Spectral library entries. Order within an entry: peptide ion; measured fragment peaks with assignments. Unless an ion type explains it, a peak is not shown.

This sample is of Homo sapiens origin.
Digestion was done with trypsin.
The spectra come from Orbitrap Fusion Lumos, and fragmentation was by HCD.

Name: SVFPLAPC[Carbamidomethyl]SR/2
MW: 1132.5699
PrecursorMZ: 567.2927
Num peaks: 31
120.081 217 F immonium
159.113 203 a2
175.119 19 y1
183.150 115 int PL-CO
187.108 202 b2
211.145 106 int PL
217.134 30 int FP-CO
245.129 34 int FP
258.091 27 int PC[Carbamidomethyl]
262.152 11 y2
282.182 79 int PLA
316.166 11 b3-H2O
334.177 156 b3
358.213 22 int FPL
400.709 700 y7(2+)
405.157 14 y3-NH3
422.183 11 y3
429.251 25 int FPLA
431.230 17 b4
474.243 648 y8(2+)
502.209 68 y4-NH3
519.236 417 y4
544.314 12 b5
573.246 20 y5-NH3
590.273 358 y5
597.341 17 b6-H2O
615.352 48 b6
703.357 256 y6
783.384 21 y7-NH3
800.409 999 y7
947.477 135 y8
Posterior probability: 99%